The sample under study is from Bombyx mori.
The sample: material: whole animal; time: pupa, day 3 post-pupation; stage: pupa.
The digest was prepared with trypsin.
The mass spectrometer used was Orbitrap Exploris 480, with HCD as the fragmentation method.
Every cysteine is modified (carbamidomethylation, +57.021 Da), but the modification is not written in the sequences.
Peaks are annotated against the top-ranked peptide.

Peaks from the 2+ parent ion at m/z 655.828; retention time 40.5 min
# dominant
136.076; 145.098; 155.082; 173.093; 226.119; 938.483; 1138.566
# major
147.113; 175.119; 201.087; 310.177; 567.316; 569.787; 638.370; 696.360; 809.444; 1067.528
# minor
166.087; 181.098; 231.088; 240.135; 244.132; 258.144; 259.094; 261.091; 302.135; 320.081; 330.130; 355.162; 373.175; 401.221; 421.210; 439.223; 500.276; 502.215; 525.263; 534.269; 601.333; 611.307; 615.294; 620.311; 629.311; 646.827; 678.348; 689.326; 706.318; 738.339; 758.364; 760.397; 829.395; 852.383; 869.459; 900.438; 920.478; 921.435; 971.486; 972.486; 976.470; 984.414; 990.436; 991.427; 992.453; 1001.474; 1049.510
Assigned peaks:
* 136.076 = imm(Y)
* 145.098 = a_2
* 147.113 = y_1
* 155.082 = b_2-18
* 173.093 = b_2
* 201.087 = internal AE
* 226.119 = b_3-18
* 240.135 = internal EK-18
* 244.132 = b_3
* 258.144 = internal EK
* 259.094 = internal EE
* 302.135 = internal TAE
* 310.177 = y_2
* 330.130 = internal AEE
* 355.162 = b_4-18
* 373.175 = b_4
* 421.210 = y_3-18
* 439.223 = y_3
* 500.276 = internal EIEK
* 502.215 = b_5
* 525.263 = y_8-18(2+)
* 534.269 = y_8(2+)
* 567.316 = y_4
* 569.787 = y_9(2+)
* 611.307 = y_10-18(2+)
* 615.294 = b_6
* 620.311 = y_10(2+)
* 646.827 = p-18(2+)
* 678.348 = y_5-18
* 696.360 = y_5
* 809.444 = y_6
* 920.478 = y_7-18
* 938.483 = y_7
* 1001.474 = b_9
* 1049.510 = y_8-18
* 1067.528 = y_8
* 1138.566 = y_9
Best match: ATAEEIEKEYK (very strong, 99%)
Formula: C57H91N13O22
Bonds covered: 10 of 10
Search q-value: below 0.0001
Observed mass: 1309.641 Da
Order not fixed by the main ion series: none